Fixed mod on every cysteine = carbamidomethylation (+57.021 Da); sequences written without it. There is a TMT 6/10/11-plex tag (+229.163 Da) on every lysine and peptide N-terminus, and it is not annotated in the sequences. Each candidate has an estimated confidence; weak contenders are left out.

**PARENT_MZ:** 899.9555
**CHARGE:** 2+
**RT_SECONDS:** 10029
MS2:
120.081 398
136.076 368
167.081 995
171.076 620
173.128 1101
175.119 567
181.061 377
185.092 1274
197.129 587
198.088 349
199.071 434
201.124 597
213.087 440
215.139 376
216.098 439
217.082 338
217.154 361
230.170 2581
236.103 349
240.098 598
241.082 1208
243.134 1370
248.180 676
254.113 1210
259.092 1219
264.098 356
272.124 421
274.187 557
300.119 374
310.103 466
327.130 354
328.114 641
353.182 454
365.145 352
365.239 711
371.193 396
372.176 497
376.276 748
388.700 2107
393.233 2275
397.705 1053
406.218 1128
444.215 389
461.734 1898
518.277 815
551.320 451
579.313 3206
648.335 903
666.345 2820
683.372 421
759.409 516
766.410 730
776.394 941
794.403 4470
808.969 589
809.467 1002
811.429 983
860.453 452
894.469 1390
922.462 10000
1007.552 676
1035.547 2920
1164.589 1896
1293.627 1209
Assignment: YWSQQIEESTTVV, probability 0.99
Mods: only the fixed ones
Formula: C78[13C]4H124N17[15N]O27
Theoretical neutral mass: 1797.8988 Da
Mass error: -1.3 ppm
Share of listed intensity explained: 66%
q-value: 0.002
Precursor neutral mass: 1797.896 Da
Cleavage: one end was not made by the enzyme
Identified fragments:
ion	m/z
y2	217.154
b1	393.233
b2	579.313
b3	666.345
b4	794.403
b5	922.462
b6	1035.547
b7	1164.589
b8	1293.627
b3-H2O	648.335
b4-H2O	776.394
a1	365.239
a2	551.320
a4	766.410
a5	894.469
a6	1007.552
internal TV-CO	173.128
internal SQ-H2O	198.088
internal ES-H2O	199.071
internal TV	201.124
internal IE-CO	215.139
internal SQ	216.098
internal ES	217.082
internal EE-H2O	241.082
internal IE	243.134
internal EE	259.092
internal QIE-H2O	353.182
internal QIE	371.193
internal IEE	372.176
immonium Y	136.076
cleaved tag	230.170

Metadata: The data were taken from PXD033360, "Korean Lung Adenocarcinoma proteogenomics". The sample was taken from Homo sapiens. Protein digestion was performed with trypsin. Note that the data were acquired on Q Exactive with HCD fragmentation.